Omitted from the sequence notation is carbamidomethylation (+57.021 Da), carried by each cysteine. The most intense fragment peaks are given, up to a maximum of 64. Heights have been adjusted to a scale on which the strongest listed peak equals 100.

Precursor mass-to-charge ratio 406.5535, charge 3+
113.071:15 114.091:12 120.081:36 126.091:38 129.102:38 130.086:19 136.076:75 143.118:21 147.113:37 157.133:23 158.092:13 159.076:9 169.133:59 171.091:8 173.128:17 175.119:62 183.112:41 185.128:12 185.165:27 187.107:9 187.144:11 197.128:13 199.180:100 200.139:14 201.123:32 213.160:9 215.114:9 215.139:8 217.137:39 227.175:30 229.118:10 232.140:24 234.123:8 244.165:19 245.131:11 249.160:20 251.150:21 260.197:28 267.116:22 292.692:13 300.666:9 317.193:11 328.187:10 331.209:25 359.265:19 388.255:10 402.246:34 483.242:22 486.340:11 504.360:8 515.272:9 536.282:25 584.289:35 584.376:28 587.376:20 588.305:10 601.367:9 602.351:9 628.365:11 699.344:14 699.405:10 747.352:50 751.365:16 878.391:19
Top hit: LLLMYTGNHR (confidence 99%)
Modifications: none; Backbone bonds with an ion: 6 of 9; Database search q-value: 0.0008; Measured neutral mass: 1216.639 Da
Explained peaks: {"136.076": "immonium Y", "158.092": "y1-NH3", "175.119": "y1", "199.180": "a2", "227.175": "b2", "483.242": "y4", "584.289": "y5", "747.352": "y6", "878.391": "y7"}

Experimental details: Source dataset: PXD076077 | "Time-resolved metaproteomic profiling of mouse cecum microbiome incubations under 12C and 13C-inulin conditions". Digestion: trypsin. Fragmentation was carried out by HCD, with Orbitrap Fusion as the instrument.